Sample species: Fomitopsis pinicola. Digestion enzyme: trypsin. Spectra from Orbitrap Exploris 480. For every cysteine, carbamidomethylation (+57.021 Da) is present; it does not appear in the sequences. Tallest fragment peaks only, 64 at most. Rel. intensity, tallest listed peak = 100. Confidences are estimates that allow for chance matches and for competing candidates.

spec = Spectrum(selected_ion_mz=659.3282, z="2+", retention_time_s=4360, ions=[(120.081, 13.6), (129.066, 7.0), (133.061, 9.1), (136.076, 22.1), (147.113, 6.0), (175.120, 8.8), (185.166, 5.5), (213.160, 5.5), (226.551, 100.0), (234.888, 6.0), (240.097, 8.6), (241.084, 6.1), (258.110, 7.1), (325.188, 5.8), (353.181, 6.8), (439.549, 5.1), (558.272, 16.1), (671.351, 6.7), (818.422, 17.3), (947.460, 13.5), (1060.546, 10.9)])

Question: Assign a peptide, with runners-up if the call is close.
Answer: EQLEFLGYYR (firm, 99%)

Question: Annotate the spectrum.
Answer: 136.076 [immonium Y] | 818.422 [y6] | 558.272 [y4] | 120.081 [immonium F] | 947.460 [y7] | 1060.546 [y8] | 175.120 [y1] | 240.097 [b2-H2O] | 258.110 [b2] | 353.181 [b3-H2O] | 671.351 [y5] | 241.084 [b2-NH3]

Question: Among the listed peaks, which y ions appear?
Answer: y1, y4, y5, y6, y7 and y8.

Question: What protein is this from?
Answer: Zn(2)-C6 fungal-type domain-containing protein (DAEQUDRAFT_569812, A0A165LWB1, Daedalea quercina), residues 444 to 453; the same sequence is also encoded elsewhere (other genes: 1).